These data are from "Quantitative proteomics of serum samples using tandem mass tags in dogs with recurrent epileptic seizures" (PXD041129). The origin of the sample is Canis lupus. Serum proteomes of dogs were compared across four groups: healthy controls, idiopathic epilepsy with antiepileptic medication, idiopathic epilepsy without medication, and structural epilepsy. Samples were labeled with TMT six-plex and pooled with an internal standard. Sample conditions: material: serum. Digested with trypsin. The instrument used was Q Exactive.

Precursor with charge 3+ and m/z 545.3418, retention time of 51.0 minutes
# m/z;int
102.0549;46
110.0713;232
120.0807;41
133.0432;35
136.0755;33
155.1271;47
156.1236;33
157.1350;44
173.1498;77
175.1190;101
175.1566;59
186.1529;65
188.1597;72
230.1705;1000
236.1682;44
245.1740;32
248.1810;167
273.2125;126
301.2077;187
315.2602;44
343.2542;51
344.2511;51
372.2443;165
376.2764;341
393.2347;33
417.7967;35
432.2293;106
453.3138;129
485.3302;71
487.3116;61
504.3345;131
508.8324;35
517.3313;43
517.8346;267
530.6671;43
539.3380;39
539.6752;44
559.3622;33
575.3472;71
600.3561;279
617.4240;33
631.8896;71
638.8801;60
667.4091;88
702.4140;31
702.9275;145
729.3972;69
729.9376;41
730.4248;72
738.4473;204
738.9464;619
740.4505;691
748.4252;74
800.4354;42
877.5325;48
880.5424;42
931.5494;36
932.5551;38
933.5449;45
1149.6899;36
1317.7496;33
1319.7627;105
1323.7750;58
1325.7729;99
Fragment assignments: 376.2764 -> y1 | 417.7967 -> y3(2+) | 453.3138 -> y4(2+) | 517.8346 -> y5(2+) | 1149.6899 -> y6 | 575.3472 -> y6(2+) | 631.8896 -> y7(2+) | 667.4091 -> y8(2+) | 301.2077 -> b1 | 372.2443 -> b2 | 485.3302 -> b3 | 600.3561 -> b4 | 729.3972 -> b5 | 800.4354 -> b6 | 508.8324 -> y5-18(2+) | 273.2125 -> a1 | 344.2511 -> a2 | 539.3380 -> prec-18(3+) | 102.0549 -> Imm-E | 230.1705 -> whole tag | 539.6752 -> prec-18(3+) 13C
Candidate peptides:
1) [+229.1629]-AAIDEATK[+229.1629]K[+229.1629] (confidence 0.99)
Modified residues: a TMT 6/10/11-plex tag on the N-terminus, a TMT 6/10/11-plex tag on K8 and a TMT 6/10/11-plex tag on K9; Elemental formula: C64[13C]12H131N14[15N]3O21; Calculated monoisotopic mass: 1633.0019 Da; Precursor mass error: +1.0 ppm; Bond coverage: 7 of 8; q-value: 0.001; Protein match: Apolipoprotein A-I (APOA1, P02648); Residues: 254-262; Species: Canis lupus; Precursor neutral mass: 1633.004 Da; Residues the ladder does not order: T7-K8